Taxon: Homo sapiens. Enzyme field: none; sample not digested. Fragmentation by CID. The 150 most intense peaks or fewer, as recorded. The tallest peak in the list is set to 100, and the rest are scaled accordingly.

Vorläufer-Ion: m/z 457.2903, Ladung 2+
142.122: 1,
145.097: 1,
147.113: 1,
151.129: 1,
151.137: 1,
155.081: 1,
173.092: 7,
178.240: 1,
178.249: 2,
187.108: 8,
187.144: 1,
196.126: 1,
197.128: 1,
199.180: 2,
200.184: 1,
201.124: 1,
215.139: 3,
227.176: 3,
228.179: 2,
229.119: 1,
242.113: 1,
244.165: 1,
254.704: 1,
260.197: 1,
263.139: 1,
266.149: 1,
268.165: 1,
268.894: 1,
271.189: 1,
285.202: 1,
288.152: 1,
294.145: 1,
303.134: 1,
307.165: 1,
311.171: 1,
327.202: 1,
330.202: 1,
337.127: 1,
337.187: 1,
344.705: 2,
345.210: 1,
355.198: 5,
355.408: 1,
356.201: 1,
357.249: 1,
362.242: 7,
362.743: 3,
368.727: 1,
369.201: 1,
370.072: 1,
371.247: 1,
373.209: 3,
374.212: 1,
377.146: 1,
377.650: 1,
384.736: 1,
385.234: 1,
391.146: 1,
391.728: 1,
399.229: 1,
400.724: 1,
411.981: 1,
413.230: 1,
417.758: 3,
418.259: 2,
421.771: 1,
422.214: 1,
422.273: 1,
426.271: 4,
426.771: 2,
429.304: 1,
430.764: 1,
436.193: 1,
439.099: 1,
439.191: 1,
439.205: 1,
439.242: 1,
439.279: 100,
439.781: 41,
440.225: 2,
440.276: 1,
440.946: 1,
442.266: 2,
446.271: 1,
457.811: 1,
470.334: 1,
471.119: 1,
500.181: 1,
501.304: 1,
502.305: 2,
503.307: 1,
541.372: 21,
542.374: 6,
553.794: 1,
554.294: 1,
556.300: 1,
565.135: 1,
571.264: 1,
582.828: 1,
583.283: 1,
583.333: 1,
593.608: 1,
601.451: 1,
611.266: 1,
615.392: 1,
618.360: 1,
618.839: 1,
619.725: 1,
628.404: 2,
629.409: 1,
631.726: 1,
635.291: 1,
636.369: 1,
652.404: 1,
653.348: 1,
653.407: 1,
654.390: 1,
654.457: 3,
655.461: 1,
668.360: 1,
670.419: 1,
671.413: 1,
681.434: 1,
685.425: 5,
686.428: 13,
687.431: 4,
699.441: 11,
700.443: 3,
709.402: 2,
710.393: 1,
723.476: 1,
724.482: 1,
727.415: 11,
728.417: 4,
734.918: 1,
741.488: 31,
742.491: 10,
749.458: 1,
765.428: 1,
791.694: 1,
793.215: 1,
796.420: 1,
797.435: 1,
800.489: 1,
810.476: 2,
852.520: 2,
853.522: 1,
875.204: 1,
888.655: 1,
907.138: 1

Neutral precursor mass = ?
It is 912.566 Da, since (m/z − 1.00728) × 2 gives that value.

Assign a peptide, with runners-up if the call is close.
{"LTASALLPK": 0.85, "ATSIPAILK": 0.10}
More than one peptide fits the precursor and some of the fragments.

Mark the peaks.
147.113 y1, 187.144 a2, 215.139 b2, 244.165 y2, 268.165 b3-H2O, 271.189 y5^2, 355.198 b4-H2O, 356.201 b4-H2O iso1, 357.249 y3, 373.209 b4, 374.212 b4 iso1, 470.334 y4, 541.372 y5, 542.374 y5 iso1, 628.404 y6, 629.409 y6 iso1, 652.404 b7-H2O, 653.407 b7-H2O iso1, 670.419 b7, 681.434 y7-H2O, 699.441 y7, 700.443 y7 iso1, 749.458 b8-H2O, 800.489 y8

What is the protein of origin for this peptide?
Asparagine synthetase domain-containing protein 1 (ASNSD1, Q9NWL6), residues 593 to 601.

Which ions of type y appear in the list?
y1, y2, y3, y4, y5, y6, y7 and y8.